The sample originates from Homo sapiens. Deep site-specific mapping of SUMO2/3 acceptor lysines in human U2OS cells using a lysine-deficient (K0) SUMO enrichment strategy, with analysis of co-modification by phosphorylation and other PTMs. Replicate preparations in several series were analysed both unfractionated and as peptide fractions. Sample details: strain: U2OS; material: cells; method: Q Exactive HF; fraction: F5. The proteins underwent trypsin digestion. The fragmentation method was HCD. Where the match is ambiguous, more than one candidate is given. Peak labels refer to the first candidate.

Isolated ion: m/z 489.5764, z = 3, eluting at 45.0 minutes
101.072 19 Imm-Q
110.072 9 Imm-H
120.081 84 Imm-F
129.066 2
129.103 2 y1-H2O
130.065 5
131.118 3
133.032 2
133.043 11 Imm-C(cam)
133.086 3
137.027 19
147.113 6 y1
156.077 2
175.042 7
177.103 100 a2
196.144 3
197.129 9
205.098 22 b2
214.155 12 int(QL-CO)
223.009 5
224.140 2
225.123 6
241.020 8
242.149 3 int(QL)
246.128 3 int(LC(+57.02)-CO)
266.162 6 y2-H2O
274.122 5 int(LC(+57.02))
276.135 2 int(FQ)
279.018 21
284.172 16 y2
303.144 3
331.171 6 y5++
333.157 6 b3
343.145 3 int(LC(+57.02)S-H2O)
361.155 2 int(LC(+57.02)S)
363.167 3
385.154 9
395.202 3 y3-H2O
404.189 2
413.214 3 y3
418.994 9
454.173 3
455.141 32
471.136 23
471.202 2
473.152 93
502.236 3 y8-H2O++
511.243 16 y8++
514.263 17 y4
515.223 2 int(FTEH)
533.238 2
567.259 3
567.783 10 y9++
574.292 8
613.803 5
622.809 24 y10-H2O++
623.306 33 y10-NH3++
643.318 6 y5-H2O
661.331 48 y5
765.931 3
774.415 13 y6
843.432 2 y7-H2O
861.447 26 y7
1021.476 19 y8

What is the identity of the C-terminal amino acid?
That is lysine (K).

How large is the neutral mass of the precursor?
1465.707 Da, calculated as (m/z − 1.00728) × 3.

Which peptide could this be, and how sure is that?
GFQLC(+57.02)SIFTEHK
Match probability: 99%
Runners-up: nothing close

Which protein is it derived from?
Zinc finger protein 736 (ZNF736, B4DX44), residues 153 to 164.